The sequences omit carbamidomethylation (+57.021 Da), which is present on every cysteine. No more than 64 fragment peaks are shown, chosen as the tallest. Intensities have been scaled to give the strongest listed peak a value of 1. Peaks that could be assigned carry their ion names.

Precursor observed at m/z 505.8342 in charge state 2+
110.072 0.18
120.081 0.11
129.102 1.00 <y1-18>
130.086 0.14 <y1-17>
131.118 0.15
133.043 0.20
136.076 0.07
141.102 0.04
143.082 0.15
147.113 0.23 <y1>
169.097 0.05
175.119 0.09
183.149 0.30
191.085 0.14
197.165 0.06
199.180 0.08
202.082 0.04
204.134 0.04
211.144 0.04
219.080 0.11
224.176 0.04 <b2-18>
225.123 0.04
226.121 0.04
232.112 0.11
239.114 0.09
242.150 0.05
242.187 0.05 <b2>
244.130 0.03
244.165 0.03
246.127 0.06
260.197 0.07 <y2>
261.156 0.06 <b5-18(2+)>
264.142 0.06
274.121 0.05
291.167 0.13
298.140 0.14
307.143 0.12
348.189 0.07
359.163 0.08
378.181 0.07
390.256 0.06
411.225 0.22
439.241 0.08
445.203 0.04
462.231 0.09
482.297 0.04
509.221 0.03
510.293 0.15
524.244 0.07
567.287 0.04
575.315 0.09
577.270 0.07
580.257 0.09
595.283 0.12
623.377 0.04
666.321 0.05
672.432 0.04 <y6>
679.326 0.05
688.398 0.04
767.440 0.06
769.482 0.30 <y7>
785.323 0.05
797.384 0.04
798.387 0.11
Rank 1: KLPAELVIK
Match confidence: strong
Mods: none
Elemental formula: C48H87N11O12
Precursor error: +0.3 ppm
Share of listed intensity explained: 29%
Bond coverage: 4 of 8
Order not shown by the fragments: K1-L2, A4-V7

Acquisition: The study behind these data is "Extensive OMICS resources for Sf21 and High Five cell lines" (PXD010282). Species in the dataset: Spodoptera frugiperda and Trichoplusia ni. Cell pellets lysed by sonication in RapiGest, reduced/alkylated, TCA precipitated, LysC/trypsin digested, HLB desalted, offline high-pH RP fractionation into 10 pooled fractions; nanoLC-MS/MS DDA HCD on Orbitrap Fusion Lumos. Recorded for this sample: strain: Sf21; material: cells; extract: tryptic peptides, high pH reversed-phase prefractionated; method: MaxQuant Andromeda peak list, HCD FTMS. Proteins were proteolysed with trypsin. These are deconvoluted peaks, so an ion of higher charge, the precursor included, can appear at its 1+ m/z.